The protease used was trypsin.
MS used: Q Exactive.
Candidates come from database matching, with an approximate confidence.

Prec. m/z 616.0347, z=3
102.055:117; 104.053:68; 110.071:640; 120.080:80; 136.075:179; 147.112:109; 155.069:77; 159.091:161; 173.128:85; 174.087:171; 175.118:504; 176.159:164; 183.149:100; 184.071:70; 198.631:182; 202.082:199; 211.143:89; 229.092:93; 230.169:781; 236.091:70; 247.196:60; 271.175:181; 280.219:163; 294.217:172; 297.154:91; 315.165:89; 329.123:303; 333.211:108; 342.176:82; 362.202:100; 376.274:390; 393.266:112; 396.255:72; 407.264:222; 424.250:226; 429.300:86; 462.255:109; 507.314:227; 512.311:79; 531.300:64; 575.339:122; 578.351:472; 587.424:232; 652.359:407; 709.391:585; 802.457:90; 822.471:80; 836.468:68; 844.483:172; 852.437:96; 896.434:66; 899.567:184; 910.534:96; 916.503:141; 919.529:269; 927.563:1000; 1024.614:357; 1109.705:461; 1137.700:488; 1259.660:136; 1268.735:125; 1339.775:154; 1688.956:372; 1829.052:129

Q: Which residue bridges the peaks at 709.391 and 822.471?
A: Between the peaks lies a gap of 113.080, matching leucine or isoleucine (L/I), for which the residue mass is 113.084.

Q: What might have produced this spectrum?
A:
1. [+229.1629]-K[+229.1629]PENPLMAMK[+229.1629] [99%]

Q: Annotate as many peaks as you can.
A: y1 at 376.274 | y2 at 507.314 | y3 at 578.351 | y4 at 709.391 | y5 at 822.471 | y6 at 919.529 | y9 at 1259.660 | b1 at 587.424 | b1 2+ at 294.217 | b3 2+ at 407.264 | b4 at 927.563 | b5 at 1024.614 | b6 at 1137.700 | b7 at 1268.735 | b8 at 1339.775 | b4-NH3 at 910.534 | a4 at 899.567 | a6 at 1109.705 | immonium E at 102.055 | immonium M at 104.053 | tag ion at 230.169

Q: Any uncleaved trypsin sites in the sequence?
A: None present.

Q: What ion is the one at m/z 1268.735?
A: That's b7 at m/z 1268.735, in other words the first 7 residues (KPENPLM), charge 1+.